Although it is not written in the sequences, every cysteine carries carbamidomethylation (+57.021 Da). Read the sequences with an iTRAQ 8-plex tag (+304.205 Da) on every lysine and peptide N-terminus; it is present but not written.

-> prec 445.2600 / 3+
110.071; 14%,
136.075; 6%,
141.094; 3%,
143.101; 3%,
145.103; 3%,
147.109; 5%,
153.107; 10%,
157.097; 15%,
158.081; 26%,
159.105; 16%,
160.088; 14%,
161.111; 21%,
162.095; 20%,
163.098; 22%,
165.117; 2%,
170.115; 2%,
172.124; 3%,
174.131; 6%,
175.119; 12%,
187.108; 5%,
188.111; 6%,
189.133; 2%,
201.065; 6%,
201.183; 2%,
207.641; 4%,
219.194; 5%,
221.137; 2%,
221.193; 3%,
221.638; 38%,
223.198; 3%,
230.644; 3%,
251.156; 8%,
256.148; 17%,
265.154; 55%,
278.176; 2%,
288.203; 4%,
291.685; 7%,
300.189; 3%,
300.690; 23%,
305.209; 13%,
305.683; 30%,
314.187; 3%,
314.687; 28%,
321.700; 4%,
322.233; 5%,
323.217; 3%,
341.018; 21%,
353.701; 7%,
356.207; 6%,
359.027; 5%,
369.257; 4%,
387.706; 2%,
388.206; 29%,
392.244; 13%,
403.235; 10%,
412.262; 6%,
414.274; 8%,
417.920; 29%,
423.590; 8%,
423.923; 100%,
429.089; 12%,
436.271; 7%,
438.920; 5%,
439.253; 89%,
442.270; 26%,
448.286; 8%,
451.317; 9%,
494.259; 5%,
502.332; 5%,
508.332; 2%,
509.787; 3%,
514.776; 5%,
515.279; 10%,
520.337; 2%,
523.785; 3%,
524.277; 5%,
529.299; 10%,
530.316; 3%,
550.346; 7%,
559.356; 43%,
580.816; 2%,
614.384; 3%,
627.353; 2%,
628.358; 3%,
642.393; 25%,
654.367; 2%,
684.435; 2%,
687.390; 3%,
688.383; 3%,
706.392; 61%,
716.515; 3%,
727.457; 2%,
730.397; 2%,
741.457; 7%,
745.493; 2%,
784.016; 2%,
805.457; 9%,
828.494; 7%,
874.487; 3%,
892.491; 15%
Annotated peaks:
- y1+ +R, 175.119
- y2+ +L, 288.203
- y4+ +TL, 502.332
- y5+ +G, 559.356
- y6+ +M(+15.99), 706.392
- y6++, 353.701
- y7+ +V, 805.457
- y7++, 403.235
- y8+ +S, 892.491
- b1+ +H, 442.270
- b1++, 221.638
- b2+ +S, 529.299
- b2++, 265.154
- b3++ +V, 314.687
- b4++ +M(+15.99), 388.206
- b7++ +GTL, 523.785
- y6-CH4SO+, 642.393
- y6-H2O+, 688.383
- y6-CH4SO++, 321.700
- y7-CH4SO+, 741.457
- y8-CH4SO+, 828.494
- y8-H2O+, 874.487
- b2-H2O++, 256.148
- b3-H2O++, 305.683
- b7-H2O++, 514.776
- a1+, 414.274
- p-CH4SO+++, 423.923
- p-H2O+++, 439.253
- int SV, 187.108
- imm H, 110.071
Potential peptides:
  HSVM(+15.99)GTLLR	0.98
PTMs: oxidation on M4
Precursor error: +6.8 ppm
Backbone bonds with an ion: 7 of 8
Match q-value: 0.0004
Protein: Uncharacterized protein (PTTT1_LOCUS23619, A0A8J9T634)
Position in protein: 22-30

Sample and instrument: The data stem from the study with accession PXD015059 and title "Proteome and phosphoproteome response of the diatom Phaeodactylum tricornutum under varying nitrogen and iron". Sample from Phaeodactylum tricornutum. Conditions of this sample: material: cells. enzyme=trypsin. The experiment used LTQ Orbitrap Velos as its mass spectrometer.